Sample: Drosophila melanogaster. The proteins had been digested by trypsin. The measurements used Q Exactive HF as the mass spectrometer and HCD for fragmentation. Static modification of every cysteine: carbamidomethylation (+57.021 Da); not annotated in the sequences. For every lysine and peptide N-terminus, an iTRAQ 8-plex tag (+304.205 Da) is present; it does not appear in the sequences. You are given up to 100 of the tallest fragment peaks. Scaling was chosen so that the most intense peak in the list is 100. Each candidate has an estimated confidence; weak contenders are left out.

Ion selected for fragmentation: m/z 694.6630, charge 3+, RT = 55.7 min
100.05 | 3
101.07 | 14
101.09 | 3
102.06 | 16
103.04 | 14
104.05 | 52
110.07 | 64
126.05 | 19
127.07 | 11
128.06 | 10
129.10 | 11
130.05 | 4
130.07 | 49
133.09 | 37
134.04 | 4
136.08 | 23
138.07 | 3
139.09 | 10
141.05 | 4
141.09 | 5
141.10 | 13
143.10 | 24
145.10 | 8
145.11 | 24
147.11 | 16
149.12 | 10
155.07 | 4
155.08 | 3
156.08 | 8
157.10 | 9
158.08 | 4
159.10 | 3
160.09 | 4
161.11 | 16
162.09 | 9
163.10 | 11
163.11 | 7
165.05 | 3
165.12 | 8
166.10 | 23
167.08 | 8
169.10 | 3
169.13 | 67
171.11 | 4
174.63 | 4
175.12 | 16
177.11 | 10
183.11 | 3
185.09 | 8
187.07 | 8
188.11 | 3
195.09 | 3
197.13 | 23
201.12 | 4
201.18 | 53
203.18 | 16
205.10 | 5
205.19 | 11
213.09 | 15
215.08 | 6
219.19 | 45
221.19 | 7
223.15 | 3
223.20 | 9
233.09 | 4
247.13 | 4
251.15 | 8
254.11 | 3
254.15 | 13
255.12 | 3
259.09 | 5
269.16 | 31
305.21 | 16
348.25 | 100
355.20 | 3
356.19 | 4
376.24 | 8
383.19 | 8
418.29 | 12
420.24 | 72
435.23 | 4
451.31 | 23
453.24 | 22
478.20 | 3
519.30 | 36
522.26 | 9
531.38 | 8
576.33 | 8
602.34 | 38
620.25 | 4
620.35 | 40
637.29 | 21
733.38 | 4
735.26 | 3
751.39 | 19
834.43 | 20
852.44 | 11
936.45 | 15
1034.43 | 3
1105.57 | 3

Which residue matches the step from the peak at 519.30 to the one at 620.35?
Measured gap 101.05 versus residue mass 101.05: a match to threonine (T).

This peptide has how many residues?
Its length is 16 residues.

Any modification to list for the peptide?
Yes: phosphorylation on S12.

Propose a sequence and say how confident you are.
DVTMTPVGEIDS(ph)PSHI
Confidence: 99%

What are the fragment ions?
ion	m/z
immonium E	102.06
immonium M	104.05
immonium H	110.07
y2-H2O	251.15
PVG internal	254.15
y2	269.16
cleaved tag	305.21
TPVG internal	355.20
y3	356.19
PVGE internal	383.19
b1	420.24
y4-H2O	435.23
y4	453.24
b2	519.30
y5-H3PO4	522.26
b3-H2O	602.34
b3	620.35
y6-H3PO4	637.29
b4-H2O	733.38
y6	735.26
b4	751.39
b5-H2O	834.43
b5	852.44
y9-H3PO4	936.45
y9	1034.43
b8	1105.57

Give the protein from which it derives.
Casein kinase II subunit beta' (CkIIbeta2, O96863), residues 204 to 219.

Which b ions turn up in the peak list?
b1, b2, b3, b4, b5 and b8.

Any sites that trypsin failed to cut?
No missed cleavages.